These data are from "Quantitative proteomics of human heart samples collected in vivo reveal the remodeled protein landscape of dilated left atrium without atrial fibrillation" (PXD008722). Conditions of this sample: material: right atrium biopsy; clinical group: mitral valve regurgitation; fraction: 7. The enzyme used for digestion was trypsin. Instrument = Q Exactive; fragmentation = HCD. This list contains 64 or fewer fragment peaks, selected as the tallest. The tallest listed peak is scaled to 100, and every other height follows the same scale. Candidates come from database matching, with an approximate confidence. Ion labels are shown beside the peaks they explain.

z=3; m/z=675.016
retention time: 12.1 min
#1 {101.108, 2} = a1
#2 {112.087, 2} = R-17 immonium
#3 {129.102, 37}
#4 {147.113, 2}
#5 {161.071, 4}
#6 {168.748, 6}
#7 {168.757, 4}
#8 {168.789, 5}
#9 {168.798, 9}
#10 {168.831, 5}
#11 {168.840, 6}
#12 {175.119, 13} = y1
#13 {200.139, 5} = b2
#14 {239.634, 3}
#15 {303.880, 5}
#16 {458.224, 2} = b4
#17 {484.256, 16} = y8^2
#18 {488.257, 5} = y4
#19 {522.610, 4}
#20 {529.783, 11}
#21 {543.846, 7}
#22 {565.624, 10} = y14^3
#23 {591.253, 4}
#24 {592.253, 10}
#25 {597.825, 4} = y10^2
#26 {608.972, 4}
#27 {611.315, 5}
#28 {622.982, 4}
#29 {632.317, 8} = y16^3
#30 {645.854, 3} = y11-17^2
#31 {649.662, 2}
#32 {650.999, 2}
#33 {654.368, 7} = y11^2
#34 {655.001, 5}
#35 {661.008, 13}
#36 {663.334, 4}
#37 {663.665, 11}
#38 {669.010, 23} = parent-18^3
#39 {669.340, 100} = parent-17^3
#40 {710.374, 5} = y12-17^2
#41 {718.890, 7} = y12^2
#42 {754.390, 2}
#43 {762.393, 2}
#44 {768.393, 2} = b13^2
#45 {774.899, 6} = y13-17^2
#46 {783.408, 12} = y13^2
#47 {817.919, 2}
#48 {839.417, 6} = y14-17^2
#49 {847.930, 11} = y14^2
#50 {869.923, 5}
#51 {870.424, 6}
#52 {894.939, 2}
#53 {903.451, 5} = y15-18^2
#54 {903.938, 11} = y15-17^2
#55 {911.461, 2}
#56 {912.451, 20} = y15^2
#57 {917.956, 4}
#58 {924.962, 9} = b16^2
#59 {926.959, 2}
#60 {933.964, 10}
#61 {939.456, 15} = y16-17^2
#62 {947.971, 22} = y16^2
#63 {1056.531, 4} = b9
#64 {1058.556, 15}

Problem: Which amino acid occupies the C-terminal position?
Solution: R, arginine.

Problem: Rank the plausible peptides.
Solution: KAEEEELARPPREQGQR [near certain]